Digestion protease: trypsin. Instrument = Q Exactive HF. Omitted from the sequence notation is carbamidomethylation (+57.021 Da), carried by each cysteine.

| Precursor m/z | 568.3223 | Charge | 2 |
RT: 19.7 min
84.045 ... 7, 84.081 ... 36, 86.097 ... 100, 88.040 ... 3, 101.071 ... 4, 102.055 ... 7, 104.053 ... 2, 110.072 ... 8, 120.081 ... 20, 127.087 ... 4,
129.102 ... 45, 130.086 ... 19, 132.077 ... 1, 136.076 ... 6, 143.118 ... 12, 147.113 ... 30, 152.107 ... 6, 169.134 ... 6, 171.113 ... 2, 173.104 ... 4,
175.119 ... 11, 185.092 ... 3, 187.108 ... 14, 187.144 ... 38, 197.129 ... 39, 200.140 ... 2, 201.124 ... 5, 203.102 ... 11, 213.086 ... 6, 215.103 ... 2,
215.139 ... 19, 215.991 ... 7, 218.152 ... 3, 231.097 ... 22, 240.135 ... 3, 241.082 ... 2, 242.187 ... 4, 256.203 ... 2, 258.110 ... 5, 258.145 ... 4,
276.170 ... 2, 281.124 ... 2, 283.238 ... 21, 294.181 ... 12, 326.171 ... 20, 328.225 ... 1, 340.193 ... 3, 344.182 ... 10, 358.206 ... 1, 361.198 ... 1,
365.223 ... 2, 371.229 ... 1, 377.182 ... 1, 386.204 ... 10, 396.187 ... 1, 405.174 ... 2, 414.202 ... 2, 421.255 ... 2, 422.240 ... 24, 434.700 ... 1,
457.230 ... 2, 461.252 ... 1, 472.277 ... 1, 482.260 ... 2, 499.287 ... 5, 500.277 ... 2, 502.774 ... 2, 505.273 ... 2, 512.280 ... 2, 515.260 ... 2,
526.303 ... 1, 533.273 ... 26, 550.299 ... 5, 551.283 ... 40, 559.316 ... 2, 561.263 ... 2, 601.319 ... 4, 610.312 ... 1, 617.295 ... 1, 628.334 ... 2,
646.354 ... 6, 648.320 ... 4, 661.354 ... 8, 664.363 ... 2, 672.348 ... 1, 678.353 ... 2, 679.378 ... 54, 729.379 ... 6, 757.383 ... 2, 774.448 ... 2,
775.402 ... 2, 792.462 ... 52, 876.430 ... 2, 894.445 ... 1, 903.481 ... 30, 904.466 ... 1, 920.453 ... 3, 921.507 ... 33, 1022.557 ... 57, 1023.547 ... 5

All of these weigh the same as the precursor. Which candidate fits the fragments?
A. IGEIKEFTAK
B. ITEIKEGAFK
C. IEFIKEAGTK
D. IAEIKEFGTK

ITEIKEGAFK, listed as B. b and y ions matched in the spectrum: 4 for A, 13 for B, 2 for C and 2 for D.

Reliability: 99%
Ion assignments:
147.113: y1
294.181: y2
365.223: y3
422.240: y4
551.283: y5
679.378: y6
340.193: y6++
792.462: y7
921.507: y8
461.252: y8++
1022.557: y9
215.139: b2
344.182: b3
129.102: y1-H2O
130.086: y1-NH3
276.170: y2-H2O
533.273: y5-H2O
774.448: y7-H2O
502.774: y9-H2O++
197.129: b2-H2O
326.171: b3-H2O
187.144: a2
559.316: p-H2O++
203.102: TE-CO internal
213.086: TE-H2O internal
231.097: TE internal
240.135: KE-H2O internal
242.187: IK internal
258.110: EGA internal
258.145: KE internal
371.229: EIK internal
386.204: KEGA internal
472.277: TEIK internal
84.045: imm E-H2O
84.081: imm K-NH3
86.097: imm L/I
102.055: imm E
120.081: imm F